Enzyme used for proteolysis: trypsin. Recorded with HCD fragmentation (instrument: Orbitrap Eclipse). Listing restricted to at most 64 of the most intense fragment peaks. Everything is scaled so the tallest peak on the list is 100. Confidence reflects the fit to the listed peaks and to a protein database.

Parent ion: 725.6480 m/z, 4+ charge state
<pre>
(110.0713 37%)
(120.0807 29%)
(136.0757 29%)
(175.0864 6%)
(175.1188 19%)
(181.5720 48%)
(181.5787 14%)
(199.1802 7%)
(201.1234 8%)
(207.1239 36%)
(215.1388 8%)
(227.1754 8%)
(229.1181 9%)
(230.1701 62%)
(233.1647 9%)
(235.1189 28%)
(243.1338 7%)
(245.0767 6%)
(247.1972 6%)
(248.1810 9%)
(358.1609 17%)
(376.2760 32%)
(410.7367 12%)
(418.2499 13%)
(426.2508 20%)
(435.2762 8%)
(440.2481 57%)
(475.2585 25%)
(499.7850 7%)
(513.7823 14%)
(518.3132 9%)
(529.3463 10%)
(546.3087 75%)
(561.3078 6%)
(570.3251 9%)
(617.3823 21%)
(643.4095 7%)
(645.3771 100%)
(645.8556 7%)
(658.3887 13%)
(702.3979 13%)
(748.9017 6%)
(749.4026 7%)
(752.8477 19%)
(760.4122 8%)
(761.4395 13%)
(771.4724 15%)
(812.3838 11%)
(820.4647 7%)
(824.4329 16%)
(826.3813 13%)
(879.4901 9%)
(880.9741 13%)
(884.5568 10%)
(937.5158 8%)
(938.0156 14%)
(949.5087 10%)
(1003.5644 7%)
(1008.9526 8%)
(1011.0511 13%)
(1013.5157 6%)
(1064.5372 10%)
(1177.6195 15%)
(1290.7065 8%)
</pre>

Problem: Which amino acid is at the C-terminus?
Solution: The residue is lysine (K).

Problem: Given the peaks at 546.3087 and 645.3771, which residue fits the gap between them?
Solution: A difference of 99.0684 is observed; it matches valine (V), residue mass 99.0684.

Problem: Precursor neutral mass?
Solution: 2898.563 Da. Working: subtract the proton mass 1.00728 from the m/z, then multiply by 4.

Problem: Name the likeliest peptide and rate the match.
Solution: (+229.16)-STQVPHFLLEDLLLDEC(+57.02)GARK(+229.16) (99%)

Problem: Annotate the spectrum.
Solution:
376.28 y(1)
820.46 y(5)
410.74 y(5)^2+
949.51 y(6)
475.26 y(6)^2+
1064.54 y(7)
1177.62 y(8)
1290.71 y(9)
645.86 y(9)^2+
702.40 y(10)^2+
824.43 y(12)^2+
880.97 y(13)^2+
937.52 y(14)^2+
1011.05 y(15)^2+
418.25 b(2)
546.31 b(3)
645.38 b(4)
879.49 b(6)
440.25 b(6)^2+
513.78 b(7)^2+
570.33 b(8)^2+
748.90 b(11)^2+
643.41 y(4)-NH3
518.31 a(3)
617.38 a(4)
199.18 internal LL-CO
201.12 internal DL-CO
207.12 internal PH-CO
215.14 internal LE-CO
227.18 internal LL
229.12 internal DL
235.12 internal PH
243.13 internal LE
245.08 internal ED
358.16 internal LED
110.07 imm. H
120.08 imm. F
230.17 intact tag
749.40 b(11)^2+ isotope
938.02 y(14)^2+ isotope

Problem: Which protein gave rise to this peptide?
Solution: ATP-dependent RNA helicase DHX29 (Dhx29, Q6PGC1), residues 601 to 621.

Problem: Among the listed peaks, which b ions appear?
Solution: b2, b3, b4, b6, b7, b8 and b11.

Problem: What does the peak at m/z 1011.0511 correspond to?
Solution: m/z 1011.0511 is identified as y(15)^2+, representing the last 15 residues (FLLEDLLLDECGARK), charge 2+.